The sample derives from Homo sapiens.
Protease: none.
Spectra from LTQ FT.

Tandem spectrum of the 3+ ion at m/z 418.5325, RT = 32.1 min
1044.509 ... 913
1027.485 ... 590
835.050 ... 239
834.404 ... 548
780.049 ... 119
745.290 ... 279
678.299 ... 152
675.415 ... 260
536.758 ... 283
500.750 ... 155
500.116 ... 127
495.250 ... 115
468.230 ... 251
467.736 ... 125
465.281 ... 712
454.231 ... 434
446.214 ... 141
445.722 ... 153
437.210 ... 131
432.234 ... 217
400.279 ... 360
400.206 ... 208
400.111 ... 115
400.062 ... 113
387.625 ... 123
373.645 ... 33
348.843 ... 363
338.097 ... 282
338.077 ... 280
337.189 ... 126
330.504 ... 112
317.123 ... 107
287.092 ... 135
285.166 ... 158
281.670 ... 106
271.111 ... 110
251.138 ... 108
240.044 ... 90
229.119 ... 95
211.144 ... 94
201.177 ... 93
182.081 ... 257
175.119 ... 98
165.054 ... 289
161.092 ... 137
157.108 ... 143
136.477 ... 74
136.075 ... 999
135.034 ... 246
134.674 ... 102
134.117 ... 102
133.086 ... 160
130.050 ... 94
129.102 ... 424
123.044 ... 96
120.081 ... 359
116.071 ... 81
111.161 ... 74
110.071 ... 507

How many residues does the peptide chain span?
It has 9 residues.

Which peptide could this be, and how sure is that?
RQFMDRTHY (confident, 99%)

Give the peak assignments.
* 110.071 = imm H
* 120.081 = imm F
* 136.075 = imm Y
* 182.081 = y1
* 285.166 = b2
* 432.234 = b3
* 468.230 = b7^2
* 536.758 = b8^2
* 678.299 = b5
* 834.404 = b6

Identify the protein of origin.
Putative inactive neutral ceramidase B (ASAH2B, P0C7U1), residues 5 to 13.

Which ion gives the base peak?
m/z 136.075 = imm Y; the immonium ion of tyrosine.